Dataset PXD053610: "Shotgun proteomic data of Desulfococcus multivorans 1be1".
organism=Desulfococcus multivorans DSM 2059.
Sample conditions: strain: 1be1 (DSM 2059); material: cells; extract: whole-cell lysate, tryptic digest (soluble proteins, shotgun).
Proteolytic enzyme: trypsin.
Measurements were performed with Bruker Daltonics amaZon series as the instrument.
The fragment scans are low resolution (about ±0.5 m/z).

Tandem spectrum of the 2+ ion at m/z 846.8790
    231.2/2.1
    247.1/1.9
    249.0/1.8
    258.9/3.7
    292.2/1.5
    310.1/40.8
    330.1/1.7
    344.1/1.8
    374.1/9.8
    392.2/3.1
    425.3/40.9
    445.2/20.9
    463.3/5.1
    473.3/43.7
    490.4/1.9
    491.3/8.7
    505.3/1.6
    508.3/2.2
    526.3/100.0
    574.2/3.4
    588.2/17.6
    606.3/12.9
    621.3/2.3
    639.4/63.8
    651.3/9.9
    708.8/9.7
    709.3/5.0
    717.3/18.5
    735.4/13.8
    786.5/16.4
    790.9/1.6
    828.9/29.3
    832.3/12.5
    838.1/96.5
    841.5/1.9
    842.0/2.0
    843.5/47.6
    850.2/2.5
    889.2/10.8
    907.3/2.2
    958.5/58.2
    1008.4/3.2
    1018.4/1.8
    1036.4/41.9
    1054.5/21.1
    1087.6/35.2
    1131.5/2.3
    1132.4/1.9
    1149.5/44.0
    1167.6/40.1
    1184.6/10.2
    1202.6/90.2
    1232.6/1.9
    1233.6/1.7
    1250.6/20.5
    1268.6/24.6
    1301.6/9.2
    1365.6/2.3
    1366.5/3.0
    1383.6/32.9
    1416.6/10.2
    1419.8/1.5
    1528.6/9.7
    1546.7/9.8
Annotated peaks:
y2 310.1
y3 425.3
y4 526.3
y5 639.4
y6 786.5
y7 843.5
y8 958.5
y9 1087.6
y10 1202.6
y11 1301.6
y11 2+ 651.3
y12 1416.6
y12 2+ 708.8
b3 392.2
b4 491.3
b5 606.3
b6 735.4
b7 850.2
b8 907.3
b9 1054.5
b10 1167.6
b11 1268.6
b12 1383.6
b13 1546.7
y2-H2O 292.2
y4-H2O 508.3
y5-H2O 621.3
y10-H2O 1184.6
b3-H2O 374.1
b4-H2O 473.3
b5-H2O 588.2
b6-H2O 717.3
b7-H2O 832.3
b8-H2O 889.2
b9-H2O 1036.4
b10-H2O 1149.5
b11-H2O 1250.6
b12-H2O 1365.6
b12-NH3 1366.5
b13-H2O 1528.6
a4 463.3
precursor-H2O 2+ 838.1
Call: EFDVDEDGFITDYK [high, 99%]
PTMs: none | Formula: C76H105N15O29 | Monoisotopic mass: 1691.7203 Da | Mass error: +13.7 ppm | Matched intensity: 92% | Taxon: Desulfococcus multivorans | Order not fixed by the main ion series: E1-F2